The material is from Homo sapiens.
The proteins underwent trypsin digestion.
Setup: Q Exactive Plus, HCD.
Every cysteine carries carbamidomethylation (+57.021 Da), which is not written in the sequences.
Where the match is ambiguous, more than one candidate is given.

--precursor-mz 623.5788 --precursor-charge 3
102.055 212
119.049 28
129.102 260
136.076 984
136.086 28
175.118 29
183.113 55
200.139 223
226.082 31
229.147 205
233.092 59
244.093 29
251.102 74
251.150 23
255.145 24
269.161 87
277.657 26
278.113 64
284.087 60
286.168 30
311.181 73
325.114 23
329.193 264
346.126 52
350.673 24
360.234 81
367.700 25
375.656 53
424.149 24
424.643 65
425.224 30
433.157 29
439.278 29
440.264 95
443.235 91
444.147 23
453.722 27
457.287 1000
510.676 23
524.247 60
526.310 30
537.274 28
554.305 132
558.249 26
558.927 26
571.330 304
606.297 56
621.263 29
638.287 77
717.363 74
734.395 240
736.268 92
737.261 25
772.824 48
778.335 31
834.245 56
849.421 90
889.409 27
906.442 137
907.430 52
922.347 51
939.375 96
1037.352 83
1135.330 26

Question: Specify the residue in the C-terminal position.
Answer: K, that is, lysine.

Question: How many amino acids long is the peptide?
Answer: Peptide length = 16 residues.

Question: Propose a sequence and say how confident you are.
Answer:
1. KAS(ph)GS(ph)ENEGDYNPGRK, 0.99

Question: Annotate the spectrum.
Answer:
- 102.055: immonium E
- 129.102: y1-18
- 136.076: immonium Y
- 183.113: b2-17
- 200.139: b2
- 226.082: internal-EN-18
- 229.147: y4(2+)
- 244.093: internal-EN
- 269.161: b3-98
- 277.657: y5-17(2+)
- 278.113: internal-YN
- 286.168: y5(2+)
- 311.181: internal-PGR
- 360.234: y3
- 367.700: y6(2+)
- 425.224: internal-NPGR
- 433.157: b8-98(2+)
- 439.278: y4-18
- 440.264: y4-17
- 453.722: y8(2+)
- 457.287: y4
- 554.305: y5-17
- 571.330: y5
- 717.363: y6-17
- 734.395: y6
- 736.268: b7-98
- 834.245: b7
- 849.421: y7
- 889.409: y8-17
- 906.442: y8
- 1037.352: b10-98
- 1135.330: b10

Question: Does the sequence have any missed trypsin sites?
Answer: The enzyme failed to cut after K1 and R15, giving a count of 2.

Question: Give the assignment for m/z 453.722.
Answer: You are looking at y8(2+) at m/z 453.722, which corresponds to the last 8 residues (GDYNPGRK), charge 2+.